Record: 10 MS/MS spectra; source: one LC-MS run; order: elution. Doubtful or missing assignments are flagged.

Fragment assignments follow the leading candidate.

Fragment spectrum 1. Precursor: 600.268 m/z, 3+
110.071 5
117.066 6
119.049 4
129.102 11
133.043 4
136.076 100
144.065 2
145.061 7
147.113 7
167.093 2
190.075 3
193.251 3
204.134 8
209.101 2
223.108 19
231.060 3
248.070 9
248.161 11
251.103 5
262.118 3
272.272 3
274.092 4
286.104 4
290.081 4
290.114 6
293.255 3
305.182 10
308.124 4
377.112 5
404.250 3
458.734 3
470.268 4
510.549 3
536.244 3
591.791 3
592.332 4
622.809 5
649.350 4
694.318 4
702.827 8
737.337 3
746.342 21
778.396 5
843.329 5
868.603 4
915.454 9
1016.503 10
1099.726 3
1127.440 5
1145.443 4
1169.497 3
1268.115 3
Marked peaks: none
ID: no confident match

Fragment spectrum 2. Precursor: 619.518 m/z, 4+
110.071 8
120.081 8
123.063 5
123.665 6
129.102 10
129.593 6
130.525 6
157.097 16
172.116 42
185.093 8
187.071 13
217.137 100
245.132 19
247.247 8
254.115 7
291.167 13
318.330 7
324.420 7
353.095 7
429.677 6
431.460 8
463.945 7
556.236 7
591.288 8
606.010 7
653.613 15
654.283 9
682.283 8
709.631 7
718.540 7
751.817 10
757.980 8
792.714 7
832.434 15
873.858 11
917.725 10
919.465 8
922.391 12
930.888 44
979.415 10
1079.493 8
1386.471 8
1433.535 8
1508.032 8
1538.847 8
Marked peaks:
mz,ion
291.167,y3 +GSK
591.288,y5 +YH
832.434,y8 +GAL
919.465,y9 +S
1079.493,y10 +C(cam)
930.888,y16++
979.415,y17++ +P
682.283,y18+++ +S
245.132,b2 +ML
129.102,y1-H2O
751.817,y13-H2O++
873.858,y15-NH3++
217.137,a2
157.097,internal SP-CO
185.093,internal SP
187.071,internal AD
110.071,immonium H
ID: MLADSPPQDH(cam)SC(cam)C(cam)SGALYHGSK
Match confidence: 25%
Close rivals: MLADSPPQD(cam)HSC(cam)C(cam)SGALYHGSK (confidence 10%); another sequence or form (confidence 65%)

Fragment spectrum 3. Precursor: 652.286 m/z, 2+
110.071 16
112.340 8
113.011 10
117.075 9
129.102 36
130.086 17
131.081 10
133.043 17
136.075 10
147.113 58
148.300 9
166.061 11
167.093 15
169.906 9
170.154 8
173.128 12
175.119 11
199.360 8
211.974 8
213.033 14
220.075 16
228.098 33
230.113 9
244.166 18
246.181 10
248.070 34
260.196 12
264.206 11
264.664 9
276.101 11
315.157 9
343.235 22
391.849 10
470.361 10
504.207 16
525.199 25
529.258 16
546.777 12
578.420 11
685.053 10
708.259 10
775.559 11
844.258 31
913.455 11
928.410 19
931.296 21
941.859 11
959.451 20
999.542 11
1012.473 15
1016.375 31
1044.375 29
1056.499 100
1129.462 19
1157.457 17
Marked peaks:
mz,ion
147.113,y1 +K
260.196,y2 +L
959.451,y8
1056.499,y9 +P
248.070,b2 +SC(cam)
844.258,b7
931.296,b8 +S
1044.375,b9 +L
1157.457,b10 +L
129.102,y1-H2O
130.086,y1-NH3
220.075,a2
1016.375,a9
1129.462,a10
133.043,immonium C(cam)
ID: SC(cam)PTC(cam)TDSLLK with a sodium ion in place of a proton (+21.982 Da); the site is not settled
Match confidence: 90%

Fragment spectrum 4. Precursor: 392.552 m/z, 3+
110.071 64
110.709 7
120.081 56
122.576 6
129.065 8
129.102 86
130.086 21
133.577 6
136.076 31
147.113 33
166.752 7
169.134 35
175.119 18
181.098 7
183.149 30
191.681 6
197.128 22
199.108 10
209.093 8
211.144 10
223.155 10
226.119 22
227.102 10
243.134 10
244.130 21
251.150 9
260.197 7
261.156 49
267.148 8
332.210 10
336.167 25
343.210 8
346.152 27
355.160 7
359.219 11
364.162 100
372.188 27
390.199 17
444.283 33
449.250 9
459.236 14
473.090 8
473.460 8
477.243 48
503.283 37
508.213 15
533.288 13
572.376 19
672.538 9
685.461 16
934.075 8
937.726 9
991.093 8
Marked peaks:
mz,ion
147.113,y1 +K
261.156,y2 +N
390.199,y3 +E
503.283,y4 +I
227.102,b2 +(+26)-EA
364.162,b3 +H
477.243,b4 +L
129.102,y1-H2O
130.086,y1-NH3
244.130,y2-NH3
372.188,y3-H2O
209.093,b2-H2O
346.152,b3-H2O
459.236,b4-H2O
449.250,b8-H2O++
199.108,a2
336.167,a3
169.134,internal PV-CO
183.149,internal LP-CO
197.128,internal PV
211.144,internal LP
223.155,internal HL-CO
243.134,internal IE
251.150,internal HL
110.071,immonium H
ID: (+26)-EAHLPVIENK
Match confidence: 85%
Close rivals: another sequence or form (confidence 15%)

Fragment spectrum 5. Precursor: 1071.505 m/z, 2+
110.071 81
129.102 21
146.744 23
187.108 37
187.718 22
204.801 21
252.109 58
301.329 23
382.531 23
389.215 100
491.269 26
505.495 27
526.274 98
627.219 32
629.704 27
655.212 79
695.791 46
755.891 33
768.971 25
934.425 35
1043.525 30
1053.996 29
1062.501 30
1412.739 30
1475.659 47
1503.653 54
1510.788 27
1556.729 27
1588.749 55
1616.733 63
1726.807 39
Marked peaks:
mz,ion
389.215,y3 +NQK
526.274,y4 +H
655.212,b6
1503.653,b14
1616.733,b15 +I
934.425,b17++ +HN
129.102,y1-H2O
627.219,a6
1475.659,a14
1588.749,a15
1062.501,precursor-H2O++
187.108,internal VS
252.109,internal HN
110.071,immonium H
ID: DVSC(cam)GNPPQVENAIIHNQK plus a sodium ion in place of a proton (+21.982 Da), site not determined
Match confidence: 40%
Close rivals: another sequence or form (confidence 60%)

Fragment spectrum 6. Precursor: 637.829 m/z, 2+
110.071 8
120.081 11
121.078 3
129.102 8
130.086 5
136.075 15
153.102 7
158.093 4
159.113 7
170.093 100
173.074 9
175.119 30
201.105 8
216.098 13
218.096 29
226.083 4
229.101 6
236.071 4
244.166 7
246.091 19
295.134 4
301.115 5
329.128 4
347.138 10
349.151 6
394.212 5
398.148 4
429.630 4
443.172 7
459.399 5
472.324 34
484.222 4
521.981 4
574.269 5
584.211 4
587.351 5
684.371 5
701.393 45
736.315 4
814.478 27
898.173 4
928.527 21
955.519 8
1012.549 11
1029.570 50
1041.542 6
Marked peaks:
mz,ion
175.119,y1 +R
472.324,y4 +ALL
587.351,y5 +D
701.393,y6 +N
814.478,y7 +I
928.527,y8 +N
1029.570,y9 +T
246.091,b2 +(cam)-GM
347.138,b3 +T
574.269,b5 +NI
158.093,y1-NH3
684.371,y6-NH3
1012.549,y9-NH3
329.128,b3-H2O
443.172,b4-H2O
218.096,a2
216.098,internal TN
301.115,internal NDA
ID: (cam)-GMTNINDALLR
Match confidence: 60%
Close rivals: GM(cam)TNINDALLR (confidence 10%); another sequence or form (confidence 30%)

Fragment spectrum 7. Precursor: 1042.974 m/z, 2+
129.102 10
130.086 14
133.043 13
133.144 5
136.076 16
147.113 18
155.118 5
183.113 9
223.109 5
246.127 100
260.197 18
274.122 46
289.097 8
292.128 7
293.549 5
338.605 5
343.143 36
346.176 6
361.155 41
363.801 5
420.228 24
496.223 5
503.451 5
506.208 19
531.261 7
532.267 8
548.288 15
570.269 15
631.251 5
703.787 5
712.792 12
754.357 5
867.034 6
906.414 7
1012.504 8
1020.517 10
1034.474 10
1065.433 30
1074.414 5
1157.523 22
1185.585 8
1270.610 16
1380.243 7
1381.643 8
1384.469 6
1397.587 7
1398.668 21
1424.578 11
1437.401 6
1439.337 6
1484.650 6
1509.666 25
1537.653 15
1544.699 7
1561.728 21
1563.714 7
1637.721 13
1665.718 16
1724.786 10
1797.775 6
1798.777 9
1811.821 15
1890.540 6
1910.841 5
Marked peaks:
mz,ion
147.113,y1 +K
260.197,y2 +I
420.228,y3 +C(cam)
548.288,y4 +Q
1020.517,y9
1157.523,y10 +D(na)
1270.610,y11 +L
1398.668,y12 +Q
1561.728,y13 +Y
1724.786,y14 +Y
1811.821,y15 +S
906.414,y15++
274.122,b2 +C(cam)L
361.155,b3 +S
1065.433,b8
1424.578,b12
1537.653,b13 +I
1665.718,b14 +Q
129.102,y1-H2O
130.086,y1-NH3
531.261,y4-NH3
1381.643,y12-NH3
1544.699,y13-NH3
343.143,b3-H2O
506.208,b4-H2O
133.043,a1
246.127,a2
1509.666,a13
1637.721,a14
289.097,internal QC(cam)
292.128,internal YQ
136.076,immonium Y
ID: C(cam)LSYYQLDGSNTIQC(cam)IK + a sodium ion in place of a proton (+21.982 Da) (site open)
Match confidence: 90%

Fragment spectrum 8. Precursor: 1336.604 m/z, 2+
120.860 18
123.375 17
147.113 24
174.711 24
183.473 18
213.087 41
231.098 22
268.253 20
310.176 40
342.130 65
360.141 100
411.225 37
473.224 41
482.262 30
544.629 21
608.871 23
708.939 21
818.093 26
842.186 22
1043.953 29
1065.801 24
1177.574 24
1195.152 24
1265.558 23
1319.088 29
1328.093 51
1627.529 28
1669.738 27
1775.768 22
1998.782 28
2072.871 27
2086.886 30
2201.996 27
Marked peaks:
mz,ion
147.113,y1 +K
310.176,y2 +Y
411.225,y3 +T
482.262,y4 +A
1669.738,y14
2086.886,y18
1043.953,y18++
231.098,b2 +ET
360.141,b3 +E
473.224,b4 +I
1775.768,b15
213.087,b2-H2O
342.130,b3-H2O
1328.093,precursor-NH3++
ID: ETEILSGSWTEQTYQEGTQATYK + a sodium ion in place of a proton (+21.982 Da) (site open)
Match confidence: 40%
Close rivals: another sequence or form (confidence 60%)

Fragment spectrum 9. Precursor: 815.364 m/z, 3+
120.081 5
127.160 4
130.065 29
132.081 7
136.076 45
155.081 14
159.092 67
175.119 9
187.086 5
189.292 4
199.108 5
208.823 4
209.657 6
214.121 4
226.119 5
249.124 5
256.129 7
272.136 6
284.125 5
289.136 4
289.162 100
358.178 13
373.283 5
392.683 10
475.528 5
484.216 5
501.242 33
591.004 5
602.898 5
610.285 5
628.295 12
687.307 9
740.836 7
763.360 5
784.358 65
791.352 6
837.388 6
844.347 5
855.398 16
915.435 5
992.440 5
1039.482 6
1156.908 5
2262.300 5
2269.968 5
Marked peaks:
mz,ion
175.119,y1 +R
289.162,y2 +N
501.242,y4 +PN(deam)
687.307,y6 +GE
784.358,y7 +P
392.683,y7++
855.398,y8 +A
249.124,b2 +FT
610.285,b5 +YPT
1039.482,b10
2269.968,b21
272.136,y2-NH3
484.216,y4-NH3
837.388,y8-H2O
155.081,internal PG
199.108,internal PT
226.119,internal APG
256.129,internal PTG
284.125,internal PGE
120.081,immonium F
136.076,immonium Y
159.092,immonium W
ID: FTYPTGGSLDYSNWAPGEPN(deam)NR
Match confidence: 90%

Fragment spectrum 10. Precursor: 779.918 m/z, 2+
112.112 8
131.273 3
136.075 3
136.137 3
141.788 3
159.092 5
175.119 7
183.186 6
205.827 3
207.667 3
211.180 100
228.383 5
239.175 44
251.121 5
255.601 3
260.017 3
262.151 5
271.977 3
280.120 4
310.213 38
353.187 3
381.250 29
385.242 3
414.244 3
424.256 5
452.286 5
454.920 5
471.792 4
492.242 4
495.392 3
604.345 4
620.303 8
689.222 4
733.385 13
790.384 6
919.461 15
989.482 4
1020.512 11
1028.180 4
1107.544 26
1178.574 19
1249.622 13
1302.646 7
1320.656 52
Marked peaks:
mz,ion
175.119,y1 +R
262.151,y2 +S
492.242,y4 +ET
620.303,y5 +Q
733.385,y6 +L
919.461,y7 +W
1020.512,y8 +T
1107.544,y9 +S
1178.574,y10 +A
1249.622,y11 +A
1320.656,y12 +A
239.175,b2 +(+26)-LV
310.213,b3 +A
381.250,b4 +A
452.286,b5 +A
1302.646,y12-H2O
112.112,a1
211.180,a2
159.092,immonium W
ID: (+26)-LVAAASTWLQETSR
Match confidence: 85%
Close rivals: another sequence or form (confidence 15%)

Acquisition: The protein sample was treated with trypsin for digestion. Note that the instrument was Q Exactive.